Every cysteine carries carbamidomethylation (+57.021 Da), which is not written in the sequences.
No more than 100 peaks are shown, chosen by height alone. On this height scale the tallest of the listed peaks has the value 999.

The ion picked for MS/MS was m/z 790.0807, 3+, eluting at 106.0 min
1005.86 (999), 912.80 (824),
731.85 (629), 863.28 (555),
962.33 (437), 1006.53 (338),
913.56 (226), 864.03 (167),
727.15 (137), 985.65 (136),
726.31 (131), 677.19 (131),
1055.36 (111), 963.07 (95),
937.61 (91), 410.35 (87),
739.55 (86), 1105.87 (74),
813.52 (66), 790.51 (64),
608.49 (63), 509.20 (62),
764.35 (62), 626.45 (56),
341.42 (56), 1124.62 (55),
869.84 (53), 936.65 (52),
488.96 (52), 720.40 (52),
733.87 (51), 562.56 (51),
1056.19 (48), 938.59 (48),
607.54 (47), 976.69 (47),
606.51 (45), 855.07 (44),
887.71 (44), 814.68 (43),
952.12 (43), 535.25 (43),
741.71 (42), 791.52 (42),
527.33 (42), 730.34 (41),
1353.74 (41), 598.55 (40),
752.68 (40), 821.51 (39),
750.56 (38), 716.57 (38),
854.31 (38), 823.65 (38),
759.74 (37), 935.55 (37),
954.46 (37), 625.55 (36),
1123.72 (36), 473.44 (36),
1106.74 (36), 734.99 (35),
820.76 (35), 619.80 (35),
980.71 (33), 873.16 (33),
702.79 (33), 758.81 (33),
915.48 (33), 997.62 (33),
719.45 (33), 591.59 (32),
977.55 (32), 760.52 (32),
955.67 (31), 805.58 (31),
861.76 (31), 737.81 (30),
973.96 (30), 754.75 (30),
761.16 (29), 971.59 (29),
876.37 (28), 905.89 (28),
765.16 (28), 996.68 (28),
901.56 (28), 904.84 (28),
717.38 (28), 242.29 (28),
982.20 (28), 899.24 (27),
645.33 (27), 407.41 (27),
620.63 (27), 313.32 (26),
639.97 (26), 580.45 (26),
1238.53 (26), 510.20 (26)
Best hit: TGTVSVVCLVNDFYPKDINVK - near certain
Calculated monoisotopic mass: 2367.2144 Da | Precursor mass error: +2.5 ppm | Share of listed intensity explained: 42% | Bond coverage: 13 of 20 | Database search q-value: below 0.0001
Ion assignments: y17^2 (1005.86) | y15^2 (912.80) | y14^2 (863.28) | y16^2 (962.33) | y12^2 (726.31) | y11^2 (677.19) | y18^2 (1055.36) | y7 (813.52) | y8 (976.69) | y7 13C (814.68) | b6-18 (527.33) | y6 (716.57) | y9 (1123.72) | y4 (473.44) | y8 13C (977.55) | y10 (1238.53)

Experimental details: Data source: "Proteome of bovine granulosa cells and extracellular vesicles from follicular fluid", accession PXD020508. Sample source (organism): Bos taurus. Sample conditions: material: follicular fluid extracellular vesicles; setting: small antral follicles 3-6 mm; extract: SDS-PAGE 10 bands, in-gel trypsin digest. The proteins underwent trypsin digestion. Which instrument? LTQ Orbitrap Velos. The fragment scans are low resolution (about ±0.5 m/z).